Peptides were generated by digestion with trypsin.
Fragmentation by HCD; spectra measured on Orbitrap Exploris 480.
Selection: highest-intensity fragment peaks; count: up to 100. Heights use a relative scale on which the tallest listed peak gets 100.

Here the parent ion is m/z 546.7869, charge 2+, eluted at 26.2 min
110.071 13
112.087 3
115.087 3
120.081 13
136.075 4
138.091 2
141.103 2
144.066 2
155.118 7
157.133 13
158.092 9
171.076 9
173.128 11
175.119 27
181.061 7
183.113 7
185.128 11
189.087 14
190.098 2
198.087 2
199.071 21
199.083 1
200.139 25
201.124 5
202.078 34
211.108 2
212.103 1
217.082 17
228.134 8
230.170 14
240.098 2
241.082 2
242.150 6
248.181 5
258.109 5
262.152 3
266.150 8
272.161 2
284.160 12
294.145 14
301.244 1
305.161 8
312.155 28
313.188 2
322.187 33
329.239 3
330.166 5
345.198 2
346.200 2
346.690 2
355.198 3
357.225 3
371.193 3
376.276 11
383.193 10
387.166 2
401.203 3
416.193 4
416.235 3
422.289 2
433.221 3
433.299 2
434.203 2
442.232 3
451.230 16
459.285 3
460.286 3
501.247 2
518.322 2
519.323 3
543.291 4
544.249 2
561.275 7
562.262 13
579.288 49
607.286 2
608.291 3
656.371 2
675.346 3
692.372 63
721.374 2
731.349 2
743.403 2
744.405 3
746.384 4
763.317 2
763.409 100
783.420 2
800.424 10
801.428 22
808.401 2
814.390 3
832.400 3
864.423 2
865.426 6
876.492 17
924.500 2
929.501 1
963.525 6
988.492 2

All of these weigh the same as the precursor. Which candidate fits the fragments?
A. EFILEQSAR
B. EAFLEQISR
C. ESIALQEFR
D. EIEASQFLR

C

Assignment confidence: 0.99
Annotated peaks: 112.087: imm(R-NH3); 120.081: imm(F); 157.133: int. IA-CO; 158.092: y1-NH3; 173.128: int. SI-CO; 175.119: y1; 183.113: int. SI-H2O; 185.128: int. IA; 189.087: a2; 199.071: b2-H2O; 201.124: int. SI; 217.082: b2; 240.098: int. QE-H2O; 242.150: int. LQ; 258.109: int. QE; 272.161: int. SIA; 305.161: y2-NH3; 312.155: b3-H2O; 313.188: int. ALQ; 322.187: y2; 330.166: b3; 346.690: y5++; 371.193: int. LQE; 383.193: b4-H2O; 401.203: b4; 433.221: y3-H2O; 434.203: y3-NH3; 442.232: int. ALQE; 451.230: y3; 561.275: y4-H2O; 562.262: y4-NH3; 579.288: y4; 675.346: y5-NH3; 692.372: y5; 746.384: y6-NH3; 763.409: y6; 876.492: y7; 963.525: y8